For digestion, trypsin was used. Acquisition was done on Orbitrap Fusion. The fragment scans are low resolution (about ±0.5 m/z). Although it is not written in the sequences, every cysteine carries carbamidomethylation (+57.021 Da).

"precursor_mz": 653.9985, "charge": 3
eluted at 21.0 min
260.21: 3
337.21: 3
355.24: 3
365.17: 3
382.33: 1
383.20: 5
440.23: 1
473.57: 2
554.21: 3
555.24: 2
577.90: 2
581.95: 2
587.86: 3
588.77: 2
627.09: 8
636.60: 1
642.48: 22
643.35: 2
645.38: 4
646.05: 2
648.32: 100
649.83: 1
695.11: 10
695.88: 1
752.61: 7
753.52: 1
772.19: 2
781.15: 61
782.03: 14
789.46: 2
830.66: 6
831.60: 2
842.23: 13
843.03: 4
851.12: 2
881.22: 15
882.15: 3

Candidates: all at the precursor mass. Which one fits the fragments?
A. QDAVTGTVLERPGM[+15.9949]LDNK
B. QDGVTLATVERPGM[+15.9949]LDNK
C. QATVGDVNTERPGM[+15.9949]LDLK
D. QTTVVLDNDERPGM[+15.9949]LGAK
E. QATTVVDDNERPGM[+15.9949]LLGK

Select C (QATVGDVNTERPGM[+15.9949]LDLK). How many b and y ions match? 4 for A, 5 for B, 11 for C, 3 for D and 2 for E.

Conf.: firm, 98%
Annotated peaks:
260.21 → y2
645.38 → y11++
695.11 → y12++
752.61 → y13++
781.15 → y14++
830.66 → y15++
881.22 → y16++
587.86 → y16+++
851.12 → b16++
383.20 → b4-NH3
842.23 → b16-H2O++
648.32 → prec-H2O+++